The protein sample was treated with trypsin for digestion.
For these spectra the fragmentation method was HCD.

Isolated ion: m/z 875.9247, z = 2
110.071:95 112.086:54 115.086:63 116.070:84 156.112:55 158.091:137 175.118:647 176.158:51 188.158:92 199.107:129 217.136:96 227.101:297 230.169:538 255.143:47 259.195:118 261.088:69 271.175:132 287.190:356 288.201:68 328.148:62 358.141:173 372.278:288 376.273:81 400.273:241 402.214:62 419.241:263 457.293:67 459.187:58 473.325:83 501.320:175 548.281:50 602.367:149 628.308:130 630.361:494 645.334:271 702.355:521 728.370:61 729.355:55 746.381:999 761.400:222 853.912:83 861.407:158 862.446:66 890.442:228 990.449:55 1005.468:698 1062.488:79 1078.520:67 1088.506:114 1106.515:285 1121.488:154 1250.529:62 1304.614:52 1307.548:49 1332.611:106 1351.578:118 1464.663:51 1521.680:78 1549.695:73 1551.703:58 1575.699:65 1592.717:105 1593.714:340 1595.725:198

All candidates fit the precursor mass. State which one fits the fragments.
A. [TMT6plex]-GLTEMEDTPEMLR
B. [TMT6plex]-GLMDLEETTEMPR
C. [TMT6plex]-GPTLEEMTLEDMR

It is A, [TMT6plex]-GLTEMEDTPEMLR.

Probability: 99%
Ion assignments: 175.12 y1; 288.20 y2; 419.24 y3; 548.28 y4; 645.33 y5; 746.38 y6; 861.41 y7; 990.45 y8; 1121.49 y9; 1250.53 y10; 1351.58 y11; 1464.66 y12; 287.19 b1; 400.27 b2; 501.32 b3; 630.36 b4; 761.40 b5; 890.44 b6; 1005.47 b7; 1106.52 b8; 1332.61 b10; 158.09 y1-NH3; 271.18 y2-NH3; 402.21 y3-NH3; 628.31 y5-NH3; 728.37 y6-H2O; 729.36 y6-NH3; 1088.51 b8-H2O; 259.20 a1; 372.28 a2; 473.33 a3; 602.37 a4; 862.45 a6; 1078.52 a8; 1304.61 a10; 199.11 internal TP; 227.10 internal PE; 261.09 internal EM; 328.15 internal TPE; 358.14 internal PEM; 459.19 internal TPEM; 112.09 imm(R-NH3); 230.17 whole tag